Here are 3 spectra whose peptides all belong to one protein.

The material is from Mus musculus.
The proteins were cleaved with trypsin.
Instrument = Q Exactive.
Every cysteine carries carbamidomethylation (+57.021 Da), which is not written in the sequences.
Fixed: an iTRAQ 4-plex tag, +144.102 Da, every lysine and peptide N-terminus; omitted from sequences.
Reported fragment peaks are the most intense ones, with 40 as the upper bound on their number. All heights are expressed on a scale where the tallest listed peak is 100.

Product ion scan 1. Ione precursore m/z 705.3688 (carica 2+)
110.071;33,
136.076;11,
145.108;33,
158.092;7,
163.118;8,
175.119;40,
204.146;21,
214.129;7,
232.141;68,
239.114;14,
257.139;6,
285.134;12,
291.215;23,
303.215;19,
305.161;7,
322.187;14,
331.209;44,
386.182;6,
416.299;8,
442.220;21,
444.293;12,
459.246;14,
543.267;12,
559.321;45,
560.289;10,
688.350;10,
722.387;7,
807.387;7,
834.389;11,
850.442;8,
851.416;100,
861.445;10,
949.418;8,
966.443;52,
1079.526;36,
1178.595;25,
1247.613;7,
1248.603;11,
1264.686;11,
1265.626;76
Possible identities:
1. SVIDYQTHFR - 0.99
Fragment matches: 110.071 (immonium H), 136.076 (immonium Y), 145.108 (intact tag), 158.092 (y1-NH3), 175.119 (y1), 204.146 (a1), 232.141 (b1), 239.114 (TH internal), 257.139 (HF-CO internal), 285.134 (HF internal), 303.215 (a2), 305.161 (y2-NH3), 322.187 (y2), 331.209 (b2), 386.182 (THF internal), 416.299 (a3), 442.220 (y3-NH3), 444.293 (b3), 459.246 (y3), 543.267 (y4-NH3), 559.321 (b4), 560.289 (y4), 688.350 (y5), 722.387 (b5), 834.389 (y6-NH3), 850.442 (b6), 851.416 (y6), 949.418 (y7-NH3), 966.443 (y7), 1079.526 (y8), 1178.595 (y9)

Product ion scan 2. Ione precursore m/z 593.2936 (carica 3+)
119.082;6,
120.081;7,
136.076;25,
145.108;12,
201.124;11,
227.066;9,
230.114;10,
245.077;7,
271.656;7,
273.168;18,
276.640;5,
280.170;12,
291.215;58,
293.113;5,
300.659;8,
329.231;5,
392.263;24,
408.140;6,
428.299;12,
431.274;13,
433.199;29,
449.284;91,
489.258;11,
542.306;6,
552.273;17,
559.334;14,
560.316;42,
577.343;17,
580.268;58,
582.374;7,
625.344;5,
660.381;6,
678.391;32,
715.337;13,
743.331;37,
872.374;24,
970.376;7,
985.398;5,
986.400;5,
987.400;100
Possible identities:
1. QCFYEDITQGTK - 0.99
Fragment matches: 120.081 (immonium F), 136.076 (immonium Y), 145.108 (intact tag), 227.066 (ED-H2O internal), 230.114 (TQ internal), 245.077 (ED internal), 273.168 (b1), 280.170 (y4-H2O^2), 291.215 (y1), 293.113 (YE internal), 392.263 (y2), 408.140 (YED internal), 431.274 (y3-H2O), 433.199 (b2), 449.284 (y3), 552.273 (a3), 559.334 (y4-H2O), 560.316 (y4-NH3), 577.343 (y4), 580.268 (b3), 660.381 (y5-H2O), 678.391 (y5), 715.337 (a4), 743.331 (b4), 872.374 (b5), 970.376 (b6-NH3), 987.400 (b6)

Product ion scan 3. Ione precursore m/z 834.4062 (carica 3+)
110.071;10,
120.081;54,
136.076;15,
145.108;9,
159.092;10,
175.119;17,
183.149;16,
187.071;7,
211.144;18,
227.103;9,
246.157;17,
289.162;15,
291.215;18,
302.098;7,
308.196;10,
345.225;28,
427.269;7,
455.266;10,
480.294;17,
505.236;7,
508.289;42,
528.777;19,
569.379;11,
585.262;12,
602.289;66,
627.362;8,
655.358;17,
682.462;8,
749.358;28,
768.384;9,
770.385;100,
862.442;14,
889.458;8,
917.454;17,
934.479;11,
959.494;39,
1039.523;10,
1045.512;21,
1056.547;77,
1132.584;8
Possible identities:
1. TVYFDFQVGEDPPLFPSENR - 0.99
Fragment matches: 120.081 (immonium F), 136.076 (immonium Y), 145.108 (intact tag), 175.119 (y1), 183.149 (PL-CO internal), 187.071 (GE internal), 211.144 (PL internal), 246.157 (b1), 289.162 (y2), 302.098 (GED internal), 308.196 (PPL internal), 345.225 (b2), 455.266 (PPLF internal), 480.294 (a3), 505.236 (y4), 508.289 (b3), 528.777 (y9^2), 585.262 (y5-NH3), 602.289 (y5), 627.362 (a4), 655.358 (b4), 749.358 (y6), 770.385 (b5), 862.442 (y7), 889.458 (a6), 917.454 (b6), 959.494 (y8), 1039.523 (y9-NH3), 1045.512 (b7), 1056.547 (y9)

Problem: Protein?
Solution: Transmembrane emp24 domain-containing protein 7 (Tmed7, D3YZZ5).

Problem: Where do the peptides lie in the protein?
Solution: QCFYEDITQGTK (47-58), TVYFDFQVGEDPPLFPSENR (121-140), SVIDYQTHFR (160-169).

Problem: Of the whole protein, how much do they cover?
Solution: Covered residues: 42/224 (19%).